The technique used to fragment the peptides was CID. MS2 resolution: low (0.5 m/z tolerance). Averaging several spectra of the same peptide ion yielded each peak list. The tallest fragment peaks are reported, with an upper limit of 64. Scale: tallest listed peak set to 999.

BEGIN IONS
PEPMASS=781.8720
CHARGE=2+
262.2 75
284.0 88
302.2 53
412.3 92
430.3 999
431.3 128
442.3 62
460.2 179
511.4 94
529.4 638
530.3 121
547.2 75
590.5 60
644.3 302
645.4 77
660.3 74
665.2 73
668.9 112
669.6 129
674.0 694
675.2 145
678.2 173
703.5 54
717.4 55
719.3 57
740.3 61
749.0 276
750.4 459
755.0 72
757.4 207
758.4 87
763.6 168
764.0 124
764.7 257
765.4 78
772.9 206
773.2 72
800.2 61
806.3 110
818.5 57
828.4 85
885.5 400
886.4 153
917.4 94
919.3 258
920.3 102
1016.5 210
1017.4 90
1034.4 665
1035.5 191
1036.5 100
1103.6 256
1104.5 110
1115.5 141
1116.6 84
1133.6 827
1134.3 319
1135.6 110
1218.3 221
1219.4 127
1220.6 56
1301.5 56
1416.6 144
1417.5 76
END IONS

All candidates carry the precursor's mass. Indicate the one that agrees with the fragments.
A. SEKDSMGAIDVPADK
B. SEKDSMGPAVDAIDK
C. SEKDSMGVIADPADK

Candidate A: SEKDSMGAIDVPADK.

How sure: 0.99
Peaks accounted for: y2 = 262.2; y4-H2O = 412.3; y4 = 430.3; y4 iso1 = 431.3; b4-H2O = 442.3; b4 = 460.2; y5-H2O = 511.4; y5 = 529.4; b5 = 547.2; y6 = 644.3; y6 iso1 = 645.4; b6-H2O = 660.3; y13++ = 674.0; b6 = 678.2; b7-H2O = 717.4; y7-NH3 = 740.3; y7 = 757.4; y7 iso1 = 758.4; precursor-H2O++ = 772.9; b8 = 806.3; y8 = 828.4; y9 = 885.5; y9 iso1 = 886.4; b9 = 919.3; b9 iso1 = 920.3; y10 = 1016.5; b10 = 1034.4; b10 iso1 = 1035.5; y11 = 1103.6; y11 iso1 = 1104.5; b11-H2O = 1115.5; b11-H2O iso1 = 1116.6; b11 = 1133.6; b13 = 1301.5; b14 = 1416.6; b14 iso1 = 1417.5